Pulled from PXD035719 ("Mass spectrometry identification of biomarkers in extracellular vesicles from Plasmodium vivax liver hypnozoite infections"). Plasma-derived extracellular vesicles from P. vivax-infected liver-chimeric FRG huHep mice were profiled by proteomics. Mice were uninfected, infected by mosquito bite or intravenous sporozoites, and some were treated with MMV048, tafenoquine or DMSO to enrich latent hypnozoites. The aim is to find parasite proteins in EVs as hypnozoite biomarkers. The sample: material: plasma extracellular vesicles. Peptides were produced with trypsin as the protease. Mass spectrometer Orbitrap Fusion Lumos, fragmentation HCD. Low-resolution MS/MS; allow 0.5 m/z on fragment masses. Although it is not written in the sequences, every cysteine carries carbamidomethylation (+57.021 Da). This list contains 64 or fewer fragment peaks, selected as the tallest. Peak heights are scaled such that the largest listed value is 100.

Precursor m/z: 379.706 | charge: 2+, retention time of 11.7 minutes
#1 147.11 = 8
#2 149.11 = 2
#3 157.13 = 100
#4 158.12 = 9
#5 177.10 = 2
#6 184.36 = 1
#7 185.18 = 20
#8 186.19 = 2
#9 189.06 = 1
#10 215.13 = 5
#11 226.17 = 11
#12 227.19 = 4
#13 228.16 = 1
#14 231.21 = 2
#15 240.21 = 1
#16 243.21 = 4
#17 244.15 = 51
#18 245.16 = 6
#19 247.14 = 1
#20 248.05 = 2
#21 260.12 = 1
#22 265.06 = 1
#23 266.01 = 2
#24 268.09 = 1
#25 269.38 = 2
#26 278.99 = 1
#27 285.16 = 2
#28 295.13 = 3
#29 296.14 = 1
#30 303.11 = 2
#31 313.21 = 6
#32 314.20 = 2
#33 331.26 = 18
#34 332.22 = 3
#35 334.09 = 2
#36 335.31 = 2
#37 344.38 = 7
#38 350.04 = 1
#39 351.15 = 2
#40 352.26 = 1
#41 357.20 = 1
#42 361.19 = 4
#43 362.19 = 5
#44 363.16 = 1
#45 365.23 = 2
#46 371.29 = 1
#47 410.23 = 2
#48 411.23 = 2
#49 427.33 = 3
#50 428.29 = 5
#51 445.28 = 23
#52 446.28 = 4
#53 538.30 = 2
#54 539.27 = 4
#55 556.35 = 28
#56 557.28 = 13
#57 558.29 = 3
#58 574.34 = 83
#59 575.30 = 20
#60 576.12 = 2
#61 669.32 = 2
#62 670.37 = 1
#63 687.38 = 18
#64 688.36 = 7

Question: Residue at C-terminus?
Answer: Lysine (K).

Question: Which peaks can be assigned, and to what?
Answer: y(1) +K 147.11, y(2) +P 244.15, y(3) +S 331.26, y(4) +N 445.28, y(5) +E 574.34, y(6) +L 687.38, y(6) 2+ 344.38, b(2) +AL 185.18, y(2)-H2O 226.17, y(3)-H2O 313.21, y(4)-H2O 427.33, y(5)-H2O 556.35, a(2) 157.13, y(4) M+1 446.28, y(5) M+1 575.30, y(6) M+1 688.36

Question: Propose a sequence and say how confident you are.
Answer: ALENSPK
Confidence in the match: 99%

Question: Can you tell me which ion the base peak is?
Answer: Peak m/z 157.13 -> a(2): the first 2 residues (AL), charge 1+, minus CO.

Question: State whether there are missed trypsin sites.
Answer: No missed sites.

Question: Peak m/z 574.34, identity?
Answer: Ion: y(5). m/z: 574.34. Corresponds to the last 5 residues (ENSPK), charge 1+.

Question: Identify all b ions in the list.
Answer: b2.